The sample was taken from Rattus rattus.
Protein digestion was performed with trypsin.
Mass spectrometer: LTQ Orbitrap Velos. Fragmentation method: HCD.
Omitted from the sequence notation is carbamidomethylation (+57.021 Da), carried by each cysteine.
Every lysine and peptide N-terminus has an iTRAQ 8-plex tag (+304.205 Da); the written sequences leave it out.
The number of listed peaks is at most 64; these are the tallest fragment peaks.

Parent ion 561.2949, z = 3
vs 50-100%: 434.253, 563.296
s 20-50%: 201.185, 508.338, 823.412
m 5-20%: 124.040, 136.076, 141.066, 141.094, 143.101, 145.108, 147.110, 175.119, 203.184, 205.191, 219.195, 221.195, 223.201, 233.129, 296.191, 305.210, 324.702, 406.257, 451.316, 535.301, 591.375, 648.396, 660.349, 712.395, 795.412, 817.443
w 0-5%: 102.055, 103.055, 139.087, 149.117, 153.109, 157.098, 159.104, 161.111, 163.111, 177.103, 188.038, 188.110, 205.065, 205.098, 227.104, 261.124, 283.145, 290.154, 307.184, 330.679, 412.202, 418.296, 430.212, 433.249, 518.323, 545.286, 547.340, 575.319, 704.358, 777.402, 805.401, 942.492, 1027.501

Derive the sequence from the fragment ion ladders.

The precursor, m/z 561.2949 with charge state 3+, has neutral mass 1680.863 Da.

y ladder (C-terminus first), start = water + proton (19.018):
y1 451.316: +432.298 = K(+304.21)
y2 508.338: +57.022 = G
y4 712.395: +204.057 = maybe G + M(+15.99); order not shown
From the last y ion up to MH+: 969.48 = an unassigned stretch

b ions, from the N-terminus, starting at a proton (1.007):
b1 434.253: +433.246 = E with the terminal +304.21
b2 563.296: +129.043 = E
b3 660.349: +97.053 = P
b4 823.412: +163.063 = Y
b6 1027.501: +204.089 = maybe F + G; order not shown
How far from the last b ion to MH+ minus water? 636.36 = an unassigned stretch

From b 823.412, y 712.395 and the neutral mass: 147.07 = F
From b 1027.501, y 712.395 and the neutral mass: 57.02 = G
From b 1027.501, y 508.338 and the neutral mass: 147.04 = M(+15.99)

EEPYFGM[Oxidation]GK is the matched peptide, and its calculated mass is 1680.864 Da.

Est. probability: 99%
Assignments:
102.055 immonium E
136.076 immonium Y
177.103 int. FG-CO
205.065 int. GM[Oxidation]
205.098 int. FG
227.104 int. EP
233.129 int. PY-CO
261.124 int. PY
305.210 whole tag
406.257 a1
434.253 b1
451.316 y1
508.338 y2
535.301 a2
545.286 b2-H2O
563.296 b2
591.375 y3-CH4SO
648.396 y4-CH4SO
660.349 b3
712.395 y4
795.412 a4
805.401 b4-H2O
823.412 b4
1027.501 b6